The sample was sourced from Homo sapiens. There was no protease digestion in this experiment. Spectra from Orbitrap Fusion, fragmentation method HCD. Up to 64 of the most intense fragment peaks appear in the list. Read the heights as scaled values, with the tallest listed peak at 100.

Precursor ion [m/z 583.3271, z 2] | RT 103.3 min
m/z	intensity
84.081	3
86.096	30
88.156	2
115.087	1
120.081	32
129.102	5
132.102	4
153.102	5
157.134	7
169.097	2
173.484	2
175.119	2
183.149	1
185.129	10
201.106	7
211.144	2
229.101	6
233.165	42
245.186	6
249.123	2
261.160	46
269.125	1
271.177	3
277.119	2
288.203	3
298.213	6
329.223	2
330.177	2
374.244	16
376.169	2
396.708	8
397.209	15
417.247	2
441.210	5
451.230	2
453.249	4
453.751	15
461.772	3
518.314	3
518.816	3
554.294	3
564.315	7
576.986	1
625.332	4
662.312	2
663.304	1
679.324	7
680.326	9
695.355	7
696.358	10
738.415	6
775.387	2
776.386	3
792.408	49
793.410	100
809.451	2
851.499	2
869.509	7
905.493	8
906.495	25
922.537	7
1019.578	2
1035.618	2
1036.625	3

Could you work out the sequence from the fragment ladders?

The precursor has m/z 583.3271 and charge 2+, which gives a neutral mass of 1164.640 Da.

y series, read from the C-terminus, starting from water plus a proton (19.018):
y1 132.102: +113.084 = L/I
y2 288.203: +156.101 = R
y3 417.247: +129.044 = E
y4 564.315: +147.068 = F
y5 695.355: +131.040 = M
y6 792.408: +97.053 = P
y7 905.493: +113.085 = L/I
Step from the final y ion to the whole peptide (MH+): 260.15 = a gap, perhaps F + L/I

The b ladder begins at 1.007 (a proton) and is read from the N-terminus:
b2 261.160: +260.153 = a gap, perhaps F + L/I
b3 374.244: +113.084 = L/I

Putting the steps together: [260.153]LPMFERL. This is not a full sequence. Any L could be I.

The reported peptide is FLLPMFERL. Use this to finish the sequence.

FL weighs 260.152, for the gap of 260.153.
The peptide's calculated mass is 1164.637 Da.

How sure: very high, 99%
Fragment annotation: 132.10: y1, 288.20: y2, 417.25: y3, 564.32: y4, 695.36: y5, 792.41: y6, 396.71: y6^2, 905.49: y7, 453.25: y7^2, 261.16: b2, 374.24: b3, 271.18: y2-NH3, 775.39: y6-NH3, 233.17: a2, 183.15: internal-LP-CO, 201.11: internal-PM-CO, 211.14: internal-LP, 229.10: internal-PM, 249.12: internal-FE-CO, 277.12: internal-FE, 376.17: internal-PMF, 86.10: Imm-L/I, 120.08: Imm-F